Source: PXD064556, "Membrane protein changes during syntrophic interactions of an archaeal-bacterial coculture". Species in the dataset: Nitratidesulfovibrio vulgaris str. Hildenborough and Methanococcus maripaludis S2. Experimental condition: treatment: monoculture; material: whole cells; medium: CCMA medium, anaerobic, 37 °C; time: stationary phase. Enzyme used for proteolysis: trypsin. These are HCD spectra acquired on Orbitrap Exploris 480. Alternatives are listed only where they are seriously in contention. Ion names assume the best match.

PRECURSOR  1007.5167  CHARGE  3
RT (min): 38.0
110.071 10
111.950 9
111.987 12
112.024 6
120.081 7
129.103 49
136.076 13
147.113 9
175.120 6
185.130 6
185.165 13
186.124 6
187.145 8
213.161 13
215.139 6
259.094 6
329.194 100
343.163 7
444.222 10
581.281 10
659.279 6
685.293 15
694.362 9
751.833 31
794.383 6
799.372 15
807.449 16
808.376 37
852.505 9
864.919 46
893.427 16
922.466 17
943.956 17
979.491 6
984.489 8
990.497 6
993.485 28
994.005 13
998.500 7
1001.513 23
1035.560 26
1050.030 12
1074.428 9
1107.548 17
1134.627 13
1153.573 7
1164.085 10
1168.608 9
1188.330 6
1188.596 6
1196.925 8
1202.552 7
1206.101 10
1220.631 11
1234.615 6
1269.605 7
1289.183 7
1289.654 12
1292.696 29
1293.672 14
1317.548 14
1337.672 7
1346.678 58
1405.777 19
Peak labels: 175.120 y1, 329.194 y3, 444.222 y4, 581.281 y5, 694.362 y6, 807.449 y7, 922.466 y8, 1035.560 y9, 1134.627 y10, 1292.696 y12, 1405.777 y13, 852.505 y16++, 1168.608 y21++, 685.293 b5, 1074.428 b8, 1317.548 b10, 659.279 b10++, 751.833 b12++, 808.376 b13++, 864.919 b14++, 893.427 b15++, 943.956 b16++, 993.485 b17++, 1050.030 b18++, 1107.548 b19++, 1164.085 b20++, 1220.631 b21++, 1346.678 b23++, 799.372 b13-H2O++, 984.489 b17-H2O++, 1337.672 b23-H2O++, 1001.513 parent-H2O+++, 185.165 internal-VI-CO, 186.124 internal-GK, 213.161 internal-VI, 110.071 immonium H, 136.076 immonium Y
Best hit: YRSYDEMEKDGKILGTVIDILHDPGR - 99%
Modifications: none
Chemical formula: C132H210N36O43S
Explained intensity: 74%
Backbone bonds with an ion: 16 of 25
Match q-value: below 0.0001
From protein: Large ribosomal subunit protein uL2 (rpl2, Q6LX08)
Location: 30-55
Neutral mass: 3019.528 Da